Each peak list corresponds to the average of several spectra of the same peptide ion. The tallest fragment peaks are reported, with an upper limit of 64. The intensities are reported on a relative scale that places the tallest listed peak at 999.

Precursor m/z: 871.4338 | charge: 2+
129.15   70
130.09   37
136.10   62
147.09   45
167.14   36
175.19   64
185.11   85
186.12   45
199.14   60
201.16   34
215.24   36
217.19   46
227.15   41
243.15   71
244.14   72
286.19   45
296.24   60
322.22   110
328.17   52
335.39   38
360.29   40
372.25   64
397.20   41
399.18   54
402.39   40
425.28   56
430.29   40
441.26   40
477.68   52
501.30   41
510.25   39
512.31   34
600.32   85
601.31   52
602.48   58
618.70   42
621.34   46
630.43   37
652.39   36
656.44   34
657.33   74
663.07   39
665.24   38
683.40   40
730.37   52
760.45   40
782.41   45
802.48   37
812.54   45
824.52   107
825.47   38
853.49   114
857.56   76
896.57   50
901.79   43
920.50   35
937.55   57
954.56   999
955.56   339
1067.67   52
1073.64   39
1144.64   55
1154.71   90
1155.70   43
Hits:
1. IEESESLPPSAAEVQR - 99%
Mods: none
Share of listed intensity explained: 48%
Bond coverage: 9 of 15
Stretches of unproven order: I1-E2, S4-E5, P9-A11, A12-E13, V14-Q15
Assigned peaks: 175.19: y1 +R, 402.39: y3 +VQ, 602.48: y5 +AE, 857.56: y8 +PSA, 954.56: y9 +P, 1067.67: y10 +L, 1154.71: y11 +S, 243.15: b2 +IE, 372.25: b3 +E, 286.19: y2-NH3, 656.44: y6-NH3, 937.55: y9-NH3, 441.26: b4-H2O, 657.33: b6-H2O, 215.24: a2, 955.56: y9 isotope, 1155.70: y11 isotope

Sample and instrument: Species sampled: Zea mays. Fragmentation mode: HCD. Fragment m/z values are accurate only to about 0.5.